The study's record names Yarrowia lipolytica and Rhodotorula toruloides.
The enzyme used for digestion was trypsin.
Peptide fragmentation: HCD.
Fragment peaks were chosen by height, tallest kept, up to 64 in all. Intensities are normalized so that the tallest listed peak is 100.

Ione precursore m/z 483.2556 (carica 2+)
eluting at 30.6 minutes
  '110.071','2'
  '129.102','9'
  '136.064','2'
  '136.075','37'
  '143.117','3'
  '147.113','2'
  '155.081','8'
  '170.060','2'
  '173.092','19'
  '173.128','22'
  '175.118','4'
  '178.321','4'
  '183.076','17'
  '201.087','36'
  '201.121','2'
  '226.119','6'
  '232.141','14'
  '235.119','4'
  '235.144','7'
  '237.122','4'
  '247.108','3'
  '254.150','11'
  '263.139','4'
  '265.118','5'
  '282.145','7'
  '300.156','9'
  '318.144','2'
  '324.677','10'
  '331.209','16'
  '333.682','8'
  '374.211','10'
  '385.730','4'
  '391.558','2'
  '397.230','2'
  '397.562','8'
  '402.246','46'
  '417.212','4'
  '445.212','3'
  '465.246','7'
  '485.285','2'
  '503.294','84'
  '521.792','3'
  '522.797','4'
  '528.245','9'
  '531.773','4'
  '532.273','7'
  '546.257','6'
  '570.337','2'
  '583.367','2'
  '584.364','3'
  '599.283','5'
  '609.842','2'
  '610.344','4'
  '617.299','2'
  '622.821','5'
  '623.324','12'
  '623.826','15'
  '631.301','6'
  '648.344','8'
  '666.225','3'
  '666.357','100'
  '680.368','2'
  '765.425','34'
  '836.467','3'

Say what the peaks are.
175.118 is y1 | 232.141 is y2 | 331.209 is y3 | 402.246 is y4 | 503.294 is y5 | 666.357 is y6 | 333.682 is y6++ | 765.425 is y7 | 836.467 is y8 | 201.087 is b2 | 300.156 is b3 | 485.285 is y5-H2O | 648.344 is y6-H2O | 324.677 is y6-H2O++ | 374.211 is y7-H2O++ | 183.076 is b2-H2O | 282.145 is b3-H2O | 445.212 is b4-H2O | 546.257 is b5-H2O | 617.299 is b6-H2O | 173.092 is a2 | 235.144 is int. VY-CO | 237.122 is int. YT-CO | 247.108 is int. YT-H2O | 263.139 is int. VY | 265.118 is int. YT | 136.075 is Y immonium

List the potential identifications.
EAVYTAVGR, 99%

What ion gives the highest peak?
The peak at m/z 666.357 is y6: the last 6 residues (YTAVGR), charge 1+.

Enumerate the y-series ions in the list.
y1, y2, y3, y4, y5, y6, y7 and y8.